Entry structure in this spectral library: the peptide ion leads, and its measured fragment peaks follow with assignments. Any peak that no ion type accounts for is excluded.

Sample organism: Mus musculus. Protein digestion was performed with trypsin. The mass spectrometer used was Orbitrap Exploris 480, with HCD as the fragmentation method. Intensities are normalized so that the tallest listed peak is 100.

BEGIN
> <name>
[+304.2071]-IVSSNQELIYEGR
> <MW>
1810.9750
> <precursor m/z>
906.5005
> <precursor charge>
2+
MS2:
(136.076,30) [immonium Y]
(158.093,21) [y1-NH3]
(175.120,73) [y1]
(232.142,60) [y2]
(305.216,74) [tag ion]
(390.305,49) [a1]
(418.301,100) [b1]
(517.371,39) [b2]
(524.249,25) [y4]
(750.420,45) [y6]
(805.483,21) [b5]
(1062.587,34) [b7]
(1175.669,21) [b8]
(1208.599,24) [y10]
(1295.631,55) [y11]
(1394.701,87) [y12]
END
P(correct): 0.99

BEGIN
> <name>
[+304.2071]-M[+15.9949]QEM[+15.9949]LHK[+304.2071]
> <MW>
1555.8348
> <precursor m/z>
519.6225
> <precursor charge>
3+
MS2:
(294.695,54) [y2++]
(305.216,30) [tag ion]
(351.238,11) [y3++]
(451.323,100) [y1]
(452.252,21) [b1]
(516.314,9) [b2-CH4SO]
(580.312,16) [b2]
(588.383,60) [y2]
(645.357,37) [b3-CH4SO]
(701.468,16) [y3]
(709.355,19) [b3]
(792.393,19) [b4-CH4SO]
END
P(correct): 0.99

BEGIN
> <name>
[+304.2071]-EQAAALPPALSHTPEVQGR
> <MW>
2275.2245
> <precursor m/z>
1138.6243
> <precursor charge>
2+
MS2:
(305.216,5) [tag ion]
(434.260,19) [b1]
(459.270,6) [y4]
(562.319,15) [b2]
(603.328,3) [int PPALSH]
(605.361,4) [a3]
(633.356,21) [b3]
(685.367,22) [y6]
(694.872,8) [y13++]
(704.395,33) [b4]
(747.436,6) [a5]
(775.432,67) [b5]
(786.415,9) [y7]
(860.523,6) [a6]
(888.517,58) [b6]
(923.475,6) [y8]
(1010.505,9) [y9]
(1123.594,3) [y10]
(1194.632,6) [y11]
(1291.684,12) [y12]
(1370.727,6) [y13-H2O]
(1371.713,13) [y13-NH3]
(1388.737,100) [y13]
(1501.824,14) [y14]
(1572.855,10) [y15]
(1643.898,9) [y16]
(1714.934,5) [y17]
(1842.992,7) [y18]
END
P(correct): 0.99